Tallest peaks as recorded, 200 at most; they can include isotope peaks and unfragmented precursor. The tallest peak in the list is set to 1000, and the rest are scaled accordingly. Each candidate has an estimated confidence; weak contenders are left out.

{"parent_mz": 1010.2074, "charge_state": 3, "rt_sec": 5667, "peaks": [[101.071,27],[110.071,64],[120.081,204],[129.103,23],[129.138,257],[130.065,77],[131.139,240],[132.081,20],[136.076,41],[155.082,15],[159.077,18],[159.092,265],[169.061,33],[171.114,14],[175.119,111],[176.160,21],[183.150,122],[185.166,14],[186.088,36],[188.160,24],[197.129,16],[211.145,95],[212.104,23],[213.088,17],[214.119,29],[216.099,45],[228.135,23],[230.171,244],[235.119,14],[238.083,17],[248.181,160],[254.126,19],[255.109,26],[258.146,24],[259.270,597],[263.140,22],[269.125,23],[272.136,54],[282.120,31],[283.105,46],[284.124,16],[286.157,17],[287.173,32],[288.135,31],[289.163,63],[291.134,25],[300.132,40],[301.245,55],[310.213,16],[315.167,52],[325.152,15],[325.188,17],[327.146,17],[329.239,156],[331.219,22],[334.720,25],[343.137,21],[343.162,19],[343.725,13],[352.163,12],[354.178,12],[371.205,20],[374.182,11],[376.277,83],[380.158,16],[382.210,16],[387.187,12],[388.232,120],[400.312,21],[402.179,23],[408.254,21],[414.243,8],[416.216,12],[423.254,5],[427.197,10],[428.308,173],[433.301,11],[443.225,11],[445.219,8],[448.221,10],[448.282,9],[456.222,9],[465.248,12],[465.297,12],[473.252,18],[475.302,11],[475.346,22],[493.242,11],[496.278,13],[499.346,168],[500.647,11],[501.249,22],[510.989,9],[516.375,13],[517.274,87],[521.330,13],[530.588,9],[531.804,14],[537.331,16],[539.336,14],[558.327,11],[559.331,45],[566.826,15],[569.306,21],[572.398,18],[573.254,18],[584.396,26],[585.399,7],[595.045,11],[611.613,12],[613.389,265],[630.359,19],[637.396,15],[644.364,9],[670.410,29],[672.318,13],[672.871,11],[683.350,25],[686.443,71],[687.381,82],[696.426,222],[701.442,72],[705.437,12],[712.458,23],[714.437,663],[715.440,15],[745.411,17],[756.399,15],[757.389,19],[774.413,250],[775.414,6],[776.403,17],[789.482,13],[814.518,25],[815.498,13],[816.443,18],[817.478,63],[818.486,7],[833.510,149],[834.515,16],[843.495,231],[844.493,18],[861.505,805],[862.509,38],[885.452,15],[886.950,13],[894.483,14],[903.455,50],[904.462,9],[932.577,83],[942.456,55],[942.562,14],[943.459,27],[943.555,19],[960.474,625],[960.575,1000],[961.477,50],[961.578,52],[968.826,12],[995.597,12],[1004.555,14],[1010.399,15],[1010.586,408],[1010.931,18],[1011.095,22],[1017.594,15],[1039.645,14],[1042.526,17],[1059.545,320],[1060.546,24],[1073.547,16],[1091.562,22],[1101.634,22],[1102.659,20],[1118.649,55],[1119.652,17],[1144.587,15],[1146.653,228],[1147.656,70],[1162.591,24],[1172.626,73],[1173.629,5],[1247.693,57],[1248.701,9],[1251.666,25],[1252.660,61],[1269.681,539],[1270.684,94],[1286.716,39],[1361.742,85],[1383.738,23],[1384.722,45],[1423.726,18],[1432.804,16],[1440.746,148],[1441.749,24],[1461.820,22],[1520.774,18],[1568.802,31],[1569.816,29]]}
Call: (tmt)-VVANTFVWTGGVQGNPLVGESGLEVNR 99%
Mods: a TMT 6/10/11-plex tag on the N-terminus
Formula: C132[13C]4H215N36[15N]O41
Matched intensity: 74%
Bond coverage: 25 of 26
From protein: NADH dehydrogenase-like protein YjlD (yjlD, P80861)
Residues: 247-273
Organism: Bacillus subtilis
Marked peaks: 175.119 y1, 289.163 y2, 388.232 y3, 517.274 y4, 630.359 y5, 687.381 y6, 774.413 y7, 903.455 y8, 960.474 y9, 1059.545 y10, 1172.626 y11, 1269.681 y12, 1383.738 y13, 1440.746 y14, 1568.802 y15, 329.239 b1, 428.308 b2, 499.346 b3, 613.389 b4, 714.437 b5, 861.505 b6, 960.575 b7, 1146.653 b8, 1247.693 b9, 1361.742 b11, 272.136 y2-NH3, 371.205 y3-NH3, 756.399 y7-H2O, 757.389 y7-NH3, 885.452 y8-H2O, 443.225 y8-H2O^2, 1042.526 y10-NH3, 1251.666 y12-H2O, 1252.660 y12-NH3, 1423.726 y14-NH3, 696.426 b5-H2O, 843.495 b6-H2O, 942.562 b7-H2O, 943.555 b7-NH3, 1286.716 b10-H2O, 301.245 a1, 400.312 a2, 686.443 a5, 833.510 a6, 932.577 a7, 159.077 int. TG, 171.114 int. VA, 183.150 int. PL-CO, 186.088 int. AN, 211.145 int. PL, 212.104 int. NP, 214.119 int. VN, 216.099 int. NT, 228.135 int. VQ, 258.146 int. SGL, 269.125 int. GNP, 286.157 int. VW, 288.135 int. WT, 300.132 int. QGN, 310.213 int. PLV, 315.167 int. TGGV, 325.152 int. EVN-H2O, 325.188 int. NPL, 343.162 int. EVN, 382.210 int. GNPL, 387.187 int. ESGL, 402.179 int. WTGG, 496.278 int. PLVGE, 101.071 Q immonium, 120.081 F immonium, 159.092 W immonium, 230.171 tag ion, 129.138 reporter ion, 131.139 reporter ion, 715.440 b5+i, 775.414 y7+i, 834.515 a6+i, 844.493 b6-H2O+i, 862.509 b6+i, 904.462 y8+i, 961.477 y9+i, 961.578 b7+i, 1060.546 y10+i, 1147.656 b8+i, 1173.629 y11+i, 1248.701 b9+i, 1270.684 y12+i, 1441.749 y14+i, 1569.816 y15+i

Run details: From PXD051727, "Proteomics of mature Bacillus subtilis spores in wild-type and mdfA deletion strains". The specimen is from Bacillus subtilis PY79. The sample: strain: PY79; material: mature spores; extract: high pH reversed-phase peptide fraction; fraction: 6. Protein digestion was performed with trypsin. The experiment used Orbitrap Fusion as its mass spectrometer.